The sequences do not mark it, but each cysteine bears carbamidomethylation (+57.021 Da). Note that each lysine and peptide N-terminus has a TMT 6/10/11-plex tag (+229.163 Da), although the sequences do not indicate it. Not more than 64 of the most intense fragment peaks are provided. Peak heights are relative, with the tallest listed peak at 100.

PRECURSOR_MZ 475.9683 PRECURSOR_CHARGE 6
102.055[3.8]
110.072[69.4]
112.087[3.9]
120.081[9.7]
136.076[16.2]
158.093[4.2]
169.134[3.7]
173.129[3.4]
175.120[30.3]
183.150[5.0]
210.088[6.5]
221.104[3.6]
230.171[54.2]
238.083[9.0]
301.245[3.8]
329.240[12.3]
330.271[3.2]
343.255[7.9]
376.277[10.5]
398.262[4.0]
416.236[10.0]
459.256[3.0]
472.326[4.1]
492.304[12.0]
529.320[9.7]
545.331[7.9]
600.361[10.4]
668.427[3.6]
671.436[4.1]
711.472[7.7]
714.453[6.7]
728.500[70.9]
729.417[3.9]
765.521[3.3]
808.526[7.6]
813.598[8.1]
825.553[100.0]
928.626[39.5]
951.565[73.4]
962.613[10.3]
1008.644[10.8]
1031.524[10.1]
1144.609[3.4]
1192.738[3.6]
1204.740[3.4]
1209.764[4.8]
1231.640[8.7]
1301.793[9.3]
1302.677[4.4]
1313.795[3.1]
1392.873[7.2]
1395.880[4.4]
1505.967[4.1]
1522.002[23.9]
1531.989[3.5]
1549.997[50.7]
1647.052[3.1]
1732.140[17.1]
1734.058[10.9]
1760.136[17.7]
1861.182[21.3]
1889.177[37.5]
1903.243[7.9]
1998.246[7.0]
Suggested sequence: ILKDYTKPLEHPPVKR (0.99)
Modified residues: only the fixed ones; Calculated monoisotopic mass: 2849.7666 Da; Mass error: -0.2 ppm; Explained intensity: 67%; Neutral mass: 2849.766 Da
Marked peaks:
102.055[3.8] [imm E]
110.072[69.4] [imm H]
112.087[3.9] [imm R-17]
120.081[9.7] [?]
136.076[16.2] [imm Y]
158.093[4.2] [y1-17]
169.134[3.7] [?]
173.129[3.4] [?]
175.120[30.3] [y1]
183.150[5.0] [?]
210.088[6.5] [?]
221.104[3.6] [?]
230.171[54.2] [tag ion]
238.083[9.0] [?]
301.245[3.8] [?]
329.240[12.3] [?]
330.271[3.2] [?]
343.255[7.9] [b1]
376.277[10.5] [?]
398.262[4.0] [?]
416.236[10.0] [?]
459.256[3.0] [?]
472.326[4.1] [?]
492.304[12.0] [?]
529.320[9.7] [?]
545.331[7.9] [?]
600.361[10.4] [?]
668.427[3.6] [?]
671.436[4.1] [?]
711.472[7.7] [y4-17]
714.453[6.7] [?]
728.500[70.9] [y4]
729.417[3.9] [?]
765.521[3.3] [?]
808.526[7.6] [y5-17]
813.598[8.1] [b3]
825.553[100.0] [y5]
928.626[39.5] [b4]
951.565[73.4] [?]
962.613[10.3] [y6]
1008.644[10.8] [?]
1031.524[10.1] [?]
1144.609[3.4] [?]
1192.738[3.6] [b6]
1204.740[3.4] [y8]
1209.764[4.8] [?]
1231.640[8.7] [?]
1301.793[9.3] [y9]
1302.677[4.4] [?]
1313.795[3.1] [?]
1392.873[7.2] [?]
1395.880[4.4] [?]
1505.967[4.1] [?]
1522.002[23.9] [a7]
1531.989[3.5] [b7-18]
1549.997[50.7] [b7]
1647.052[3.1] [b8]
1732.140[17.1] [a9]
1734.058[10.9] [?]
1760.136[17.7] [b9]
1861.182[21.3] [a10]
1889.177[37.5] [b10]
1903.243[7.9] [?]
1998.246[7.0] [?]

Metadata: Material from Homo sapiens was analysed. Protein digestion was performed with trypsin. Acquisition was done on Q Exactive HF-X. These are deconvoluted peaks, so an ion of higher charge, the precursor included, can appear at its 1+ m/z.